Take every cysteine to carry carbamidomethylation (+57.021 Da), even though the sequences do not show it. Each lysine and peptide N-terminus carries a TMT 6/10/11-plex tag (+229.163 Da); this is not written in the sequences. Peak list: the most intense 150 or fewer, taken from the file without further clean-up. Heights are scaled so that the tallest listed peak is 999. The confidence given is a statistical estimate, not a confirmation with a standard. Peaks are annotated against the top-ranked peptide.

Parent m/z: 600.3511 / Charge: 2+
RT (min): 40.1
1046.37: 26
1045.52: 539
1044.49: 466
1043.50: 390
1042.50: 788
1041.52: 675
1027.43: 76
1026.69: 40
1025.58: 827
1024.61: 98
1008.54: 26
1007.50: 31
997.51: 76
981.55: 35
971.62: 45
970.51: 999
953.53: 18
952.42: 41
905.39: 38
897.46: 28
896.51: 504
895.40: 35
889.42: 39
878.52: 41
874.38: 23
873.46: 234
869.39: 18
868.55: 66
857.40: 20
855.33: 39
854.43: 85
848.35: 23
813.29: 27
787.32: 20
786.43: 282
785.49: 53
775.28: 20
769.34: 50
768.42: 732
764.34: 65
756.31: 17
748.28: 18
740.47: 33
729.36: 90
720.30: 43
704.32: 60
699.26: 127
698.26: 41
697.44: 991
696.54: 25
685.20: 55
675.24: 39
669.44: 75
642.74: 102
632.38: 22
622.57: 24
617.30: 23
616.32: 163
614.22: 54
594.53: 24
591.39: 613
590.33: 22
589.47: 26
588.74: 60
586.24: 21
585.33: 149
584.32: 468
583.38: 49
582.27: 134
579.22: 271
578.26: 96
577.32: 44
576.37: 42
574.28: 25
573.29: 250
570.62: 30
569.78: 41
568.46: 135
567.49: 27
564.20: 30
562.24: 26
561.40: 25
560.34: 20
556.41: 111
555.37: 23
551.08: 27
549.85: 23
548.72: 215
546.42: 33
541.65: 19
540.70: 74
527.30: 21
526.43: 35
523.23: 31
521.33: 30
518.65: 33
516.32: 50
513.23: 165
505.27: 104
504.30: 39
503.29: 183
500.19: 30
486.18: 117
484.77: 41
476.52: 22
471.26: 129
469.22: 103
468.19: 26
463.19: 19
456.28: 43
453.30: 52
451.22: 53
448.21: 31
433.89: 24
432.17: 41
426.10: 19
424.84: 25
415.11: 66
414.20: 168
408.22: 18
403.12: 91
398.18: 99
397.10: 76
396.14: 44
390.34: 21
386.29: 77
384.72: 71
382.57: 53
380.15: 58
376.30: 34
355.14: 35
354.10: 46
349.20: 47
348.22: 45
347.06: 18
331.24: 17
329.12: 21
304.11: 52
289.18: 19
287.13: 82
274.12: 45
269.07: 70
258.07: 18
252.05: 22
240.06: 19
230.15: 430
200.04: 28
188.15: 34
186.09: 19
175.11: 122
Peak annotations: y1 +R (175.11), y2 +E (304.11), y3 +Q (432.17), y4 +A (503.29), y5 +L (616.32), y6 +L (729.36), y7 +G (786.43), y8 +S (873.46), b2 +PS (414.20), b3 +G (471.26), b4 +L (584.32), b5 +L (697.44), b6 +A (768.42), b7 +Q (896.51), b8 +E (1025.58), y2-NH3 (287.13), y4-NH3 (486.18), b3-H2O (453.30), b7-H2O (878.52), a2 (386.29), p-H2O++ (591.39), y4 isotope (504.30), b4 isotope (585.33), y5 isotope (617.30), b5 isotope (698.26), y7 isotope (787.32), y8 isotope (874.38), b7 isotope (897.46), b8 isotope (1026.69)
Shortlist:
#1 PSGLLAQER (confidence 99%)
PTMs: only the fixed ones | Theoretical neutral mass: 1198.6873 Da | Precursor error: +0.3 ppm | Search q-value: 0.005 | Organism: Homo sapiens | Observed mass: 1198.688 Da

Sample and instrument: Taxon: Homo sapiens. Sample conditions: run type: fraction series; strain: Jurkat; material: cells; health: T-cell acute lymphoblastic leukemia cell line; time: 4 hours; tmt channels: vehicle (DMSO) x3, ALV1 1 µM, ALV2 1 µM; fraction: 1. Cleavage enzyme: trypsin. For these measurements the instrument was Orbitrap Fusion Lumos and fragmentation was done by CID. Fragment tolerance: 0.5 m/z.